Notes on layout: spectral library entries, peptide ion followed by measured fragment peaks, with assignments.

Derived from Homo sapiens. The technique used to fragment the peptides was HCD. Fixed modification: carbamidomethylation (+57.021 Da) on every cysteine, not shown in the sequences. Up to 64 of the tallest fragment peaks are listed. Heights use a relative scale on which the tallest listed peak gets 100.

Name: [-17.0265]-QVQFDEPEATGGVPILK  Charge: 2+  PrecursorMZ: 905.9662
101.071 33 imm(Q)
102.055 6 imm(E)
120.080 11 imm(F)
129.065 7
129.102 10 y_1-H2O
130.086 6 y_1-NH3
136.075 6
147.112 13 y_1
183.112 15 a_2
183.148 8 int(PI-CO)
199.107 6 int(EP-CO)
211.107 19 b_2
211.143 15 int(PI)
227.102 10 int(EP)
228.133 7 int(VQ)
231.112 5
234.144 3
235.107 3 int(FD-CO)
240.097 5
242.186 5 y_2-H2O
245.075 10 int(DE)
248.138 3 int(QF-CO)
258.106 4
259.107 7
260.196 25 y_2
263.101 10 int(FD)
276.134 3 int(QF)
279.144 3
298.139 12 int(PEA)
301.114 2
311.170 8 a_3
324.226 9 int(PIL)
339.165 100 b_3
373.148 5
373.280 2 y_3
374.132 12 int(FDE-H2O)
381.174 4
391.159 15 int(QFD)
392.143 12 int(FDE)
399.186 8 int(PEAT)
400.183 3
458.240 3 a_4
470.332 79 y_4
486.233 9 b_4
495.215 4
502.190 3
513.225 4 int(PEATGG)
520.197 3
540.312 7
584.303 8
594.284 5
601.261 8 b_5
612.297 11
626.423 3 y_6
683.442 10 y_7
730.299 3 b_6
784.487 10 y_8
822.433 3
855.524 8 y_9
935.518 2
984.574 2 y_10
1081.622 41 y_11
1210.663 4 y_12
1325.692 4 y_13
How sure: very high, 99%

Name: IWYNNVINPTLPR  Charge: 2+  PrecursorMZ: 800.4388
113.108 3
130.066 3
132.081 4
136.076 7 imm(Y)
141.103 32
159.092 10 imm(W)
175.119 4 y_1
187.087 8
229.094 4 int(NN)
255.146 6 y_2-NH3
272.174 68 y_2
278.115 9 int(YN)
298.108 4
300.172 51 b_2
322.156 6 int(WY-CO)
328.163 6 int(NNV)
350.151 4 int(WY)
352.167 4
375.132 3
385.257 7 y_3
392.158 8 int(YNN)
441.247 3 int(NNVI)
463.235 7 b_3
464.189 4
474.201 3
486.306 3 y_4
491.227 6 int(YNNV)
532.258 2
559.289 2
561.208 3
577.280 3 b_4
583.358 60 y_5
587.283 3
604.309 3
629.274 2
632.281 3
646.301 8
649.312 2
657.267 3
660.282 4
674.294 7 b_5-NH3
677.306 6
680.377 4 y_6-NH3
691.320 4 b_5
697.402 52 y_6
728.348 3
735.384 3 y_12-NH3²⁺
745.369 7
756.334 3
762.395 2 a_6
773.366 10 b_6-NH3
790.392 9 b_6
810.486 100 y_7
820.473 3
821.457 3
909.555 25 y_8
1006.588 2
1023.599 28 y_9
1120.609 5 y_10-NH3
1137.643 43 y_10
1148.609 2
1283.678 9 y_11-NH3
1300.706 66 y_11
1311.681 2 b_11-NH3
How sure: very high, 99%

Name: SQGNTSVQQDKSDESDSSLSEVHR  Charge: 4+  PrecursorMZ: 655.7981
101.071 19 imm(Q)
102.055 39 imm(E)
105.066 88
110.071 19 imm(H)
115.087 10
116.070 9
120.081 10
126.055 10
129.066 12
129.102 93
130.086 14
136.075 16
141.102 11
147.113 33
159.076 13
164.034 13
169.097 13
171.076 18
172.070 15
173.092 10
173.128 16
175.119 55 y_1
181.060 47
183.076 10
185.092 10
188.103 10 a_2
189.087 14
199.071 24 b_2-NH3
201.087 21
201.124 10
203.066 12
215.139 24
216.098 82 b_2
217.081 15
226.119 16
240.135 13
243.134 12
273.118 15 b_3
301.187 10
312.179 20 y_2
342.138 12
411.247 23 y_3
457.735 10 y_8²⁺
461.242 11
540.290 24 y_4
570.266 19
627.321 100 y_5
638.276 9
718.323 16
740.406 25 y_6
741.397 12
782.840 12
794.880 11
827.437 24 y_7
838.410 10
841.905 13
868.484 9
901.396 9 y_16-NH3²⁺
914.466 20 y_8
965.422 11 y_17-NH3²⁺
965.917 14 y_17-NH3²⁺ 13C
1029.482 10 y_9
1067.482 9
1116.514 9 y_10
How sure: very high, 99%

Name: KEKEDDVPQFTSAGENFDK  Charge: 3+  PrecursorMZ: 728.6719
101.071 27 imm(Q)
102.055 34 imm(E)
110.071 59
115.087 44
120.081 72 imm(F)
129.102 100 y_1-H2O
130.086 29 y_1-NH3
136.076 49
143.118 20
147.113 46 y_1
159.076 9 int(SA)
169.097 9
169.133 10 int(VP-CO)
171.076 13 int(TS-H2O)
171.113 23
175.119 33
185.092 11
186.088 11
187.071 10 int(GE)
187.107 16
189.086 9 int(TS)
197.128 10 int(VP)
198.123 22 int(PQ-CO)
199.072 9
200.140 9
201.123 16
213.088 18
215.139 10
221.128 8
226.118 100 int(PQ)
230.114 10
240.134 19 b_2-H2O
244.165 12
245.076 13 int(ED)
258.144 16 b_2
262.139 13 y_2
272.170 11
290.145 16
301.115 12 int(GEN)
318.145 9
373.184 14 int(PQF)
409.213 15 y_3
421.696 11
457.233 9
506.223 10 y_4-NH3
523.254 24 y_4
535.258 12 b_9²⁺
662.291 9 y_12-NH3²⁺
670.808 13 y_12²⁺
709.311 41 y_6
711.330 11 y_13-H2O²⁺
735.344 9
745.338 17 b_6
780.349 35 y_7
826.398 15 b_7-H2O
827.384 12 b_7-NH3
844.404 78 b_7
867.382 52 y_8
869.466 10
951.396 9 y_9-NH3
968.431 58 y_9
991.463 9
1069.510 13 b_9
1115.502 42 y_10
How sure: very high, 99%

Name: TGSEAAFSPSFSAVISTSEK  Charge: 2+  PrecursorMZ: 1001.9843
110.072 12
120.081 16 imm(F)
129.102 8 y_1-H2O
136.076 17
147.113 7 y_1
159.077 6 b_2
175.119 12
185.093 5 int(SP)
212.103 13
217.082 7 int(SE)
228.098 10 b_3-H2O
246.109 7 b_3
270.108 7 int(SEA-H2O)
272.124 8 int(EAA)
278.114 15
288.119 13 int(SEA)
339.130 7
341.145 6
345.141 8 int(GSEA)
357.141 13 b_4-H2O
363.188 7 y_3
375.149 8 b_4
401.168 6
410.168 9
414.199 10
416.177 6
428.178 22 b_5-H2O
446.188 12 b_5
464.236 8 y_4
472.204 6
481.205 14
490.231 6 int(PSFSA)
499.215 29 b_6-H2O
517.225 17 b_6
548.235 7
551.268 34 y_5
568.237 6
586.248 6
589.300 11 int(PSFSAV)
619.271 6
646.283 14 b_7-H2O
664.294 8 b_7
664.353 26 y_6
676.331 8
702.382 7
715.306 6
733.314 9 b_8-H2O
751.323 7 b_8
763.422 9 y_7
789.415 7
834.454 7 y_8
921.490 13 y_9
958.582 6
984.559 6
1025.989 7
1026.492 10
1068.562 7 y_10
1131.534 5
1155.593 8 y_11
1252.644 100 y_12
1339.675 72 y_13
1486.744 38 y_14
1557.783 20 y_15
1628.815 7 y_16
How sure: very high, 99%